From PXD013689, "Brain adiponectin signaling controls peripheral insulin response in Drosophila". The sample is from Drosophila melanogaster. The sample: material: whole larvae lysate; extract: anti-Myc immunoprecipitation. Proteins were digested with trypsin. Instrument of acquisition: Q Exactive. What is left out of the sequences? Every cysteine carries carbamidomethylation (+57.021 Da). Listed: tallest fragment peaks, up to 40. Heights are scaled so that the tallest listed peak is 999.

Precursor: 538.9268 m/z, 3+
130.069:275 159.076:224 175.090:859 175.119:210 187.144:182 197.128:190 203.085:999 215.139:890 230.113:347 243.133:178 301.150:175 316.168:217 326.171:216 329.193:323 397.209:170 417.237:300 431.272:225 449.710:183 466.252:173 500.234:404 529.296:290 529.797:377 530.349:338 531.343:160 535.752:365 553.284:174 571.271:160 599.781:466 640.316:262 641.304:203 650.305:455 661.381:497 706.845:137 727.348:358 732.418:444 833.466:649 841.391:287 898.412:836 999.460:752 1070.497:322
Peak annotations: 175.119 is y1 | 329.193 is y3 | 466.252 is y4 | 553.284 is y5 | 640.316 is y6 | 727.348 is y7 | 841.391 is y8 | 898.412 is y9 | 449.710 is y9²⁺ | 999.460 is y10 | 500.234 is y10²⁺ | 1070.497 is y11 | 535.752 is y11²⁺ | 571.271 is y12²⁺ | 599.781 is y13²⁺ | 650.305 is y14²⁺ | 706.845 is y15²⁺ | 203.085 is b2 | 316.168 is b3 | 641.304 is y14-H2O²⁺ | 175.090 is a2 | 159.076 is int(TG) | 187.144 is int(LT-CO) | 197.128 is int(LT-H2O) | 215.139 is int(LT) | 230.113 is int(TGA) | 301.150 is int(TGAA)
Match: MALTGAATGNSSSHGPR
Probability: 99%
Modified residues: none; Elemental formula: C64H107N23O24S; Precursor error: +0.4 ppm; Matched intensity: 71%; Bond coverage: 14 of 16; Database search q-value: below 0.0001; Protein match: Protein smoothened (smo, P91682); Position in protein: 648-664; Protein's organism: Drosophila melanogaster; Observed mass: 1613.759 Da; Stretches of unproven order: M1-A2, G15-P16
Looks chimeric with: ELTAMVQKR/2 at m/z 538.30, with 243.133 is b2 | 431.272 is y3 | 661.381 is y5 | 732.418 is y6 | 833.466 is y7